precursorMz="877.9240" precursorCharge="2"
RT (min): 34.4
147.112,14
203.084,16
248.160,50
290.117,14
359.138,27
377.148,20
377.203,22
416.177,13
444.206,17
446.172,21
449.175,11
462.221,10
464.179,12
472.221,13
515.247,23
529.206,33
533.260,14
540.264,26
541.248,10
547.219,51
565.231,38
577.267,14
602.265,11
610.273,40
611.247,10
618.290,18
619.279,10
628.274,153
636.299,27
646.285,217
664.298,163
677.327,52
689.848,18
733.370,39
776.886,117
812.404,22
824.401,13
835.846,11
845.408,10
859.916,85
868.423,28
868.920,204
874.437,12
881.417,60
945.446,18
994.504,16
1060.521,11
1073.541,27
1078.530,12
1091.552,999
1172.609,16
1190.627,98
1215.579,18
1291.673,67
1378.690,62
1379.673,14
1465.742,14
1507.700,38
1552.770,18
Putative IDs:
- MASSSTVPLGFHYETK: 0.99
Modified residues: none
Molecular formula: C78H119N19O25S
Calculated monoisotopic mass: 1753.8345 Da
Precursor mass error: -0.6 ppm
Precursor neutral mass: 1753.833 Da
Residues whose order the peaks leave open: none
Assignments:
147.112 → y1
203.084 → b2
248.160 → y2
290.117 → b3
359.138 → b4-18
377.148 → b4
377.203 → y3
446.172 → b5-18
464.179 → b5
540.264 → y4
547.219 → b6-18
565.231 → b6
636.299 → a7
646.285 → b7-18
664.298 → b7
677.327 → y5
689.848 → y12(2+)
733.370 → y13(2+)
776.886 → y14(2+)
812.404 → y15(2+)
824.401 → y6
868.920 → parent-18(2+)
874.437 → b9
881.417 → y7
994.504 → y8
1060.521 → b11-18
1073.541 → y9-18
1078.530 → b11
1091.552 → y9
1172.609 → y10-18
1190.627 → y10
1215.579 → b12
1291.673 → y11
1378.690 → y12
1465.742 → y13
1507.700 → b14
1552.770 → y14

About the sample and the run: Conditions of this sample: run type: standard. Fragmentation | HCD. Material: synthetic peptides.